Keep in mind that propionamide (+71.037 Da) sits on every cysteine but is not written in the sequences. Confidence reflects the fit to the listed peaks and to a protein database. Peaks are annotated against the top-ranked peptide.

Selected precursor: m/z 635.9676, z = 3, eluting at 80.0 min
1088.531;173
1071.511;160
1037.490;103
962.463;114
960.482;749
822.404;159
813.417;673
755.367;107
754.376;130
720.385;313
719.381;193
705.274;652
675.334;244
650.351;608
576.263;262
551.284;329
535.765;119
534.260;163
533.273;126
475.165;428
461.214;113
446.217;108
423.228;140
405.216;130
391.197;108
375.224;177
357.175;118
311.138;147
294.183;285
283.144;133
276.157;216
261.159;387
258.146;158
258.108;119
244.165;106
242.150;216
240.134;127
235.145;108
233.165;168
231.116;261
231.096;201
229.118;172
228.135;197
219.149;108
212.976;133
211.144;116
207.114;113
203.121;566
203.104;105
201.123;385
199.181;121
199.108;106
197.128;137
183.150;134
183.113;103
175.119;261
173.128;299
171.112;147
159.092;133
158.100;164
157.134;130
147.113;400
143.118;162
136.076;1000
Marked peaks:
y1: 147.113
y2: 294.183
y3: 423.228
y4: 551.284
y5: 650.351
y6: 813.417
y7: 960.482
y8: 1088.531
b2: 231.116
b4: 461.214
b6: 705.274
y3-H2O: 405.216
y4-H2O: 533.273
y4-NH3: 534.260
y8-NH3: 1071.511
y8-H2O++: 535.765
a2: 203.121
internal VT-CO: 173.128
internal VT-H2O: 183.113
internal VT: 201.123
internal TE-CO: 203.104
internal VQ: 228.135
internal DI: 229.118
internal TE: 231.096
internal IQ: 242.150
internal QE: 258.108
internal FY-CO: 283.144
internal FY: 311.138
internal DIQ: 357.175
internal YVQ: 391.197
internal TEED: 475.165
imm. Y: 136.076
Possible sequences:
- MVTEEDIQFYVQEFK (99%)
Chemical formula: C87H128N18O28S
Precursor error: -3.0 ppm
Matched intensity: 65%
Bonds covered: 11 of 14
Neutral mass: 1904.881 Da
Order not shown by the fragments: M1-V2, T3-E4, E5-D6

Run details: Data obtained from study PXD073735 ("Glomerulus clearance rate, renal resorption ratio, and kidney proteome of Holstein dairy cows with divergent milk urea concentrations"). The analysed material came from Bos taurus. Sample conditions: strain: German Holstein; material: kidney cortex and medulla; medium: total mixed ration, 15% crude protein. Protease: trypsin. Mass spectrometer: Q Exactive HF.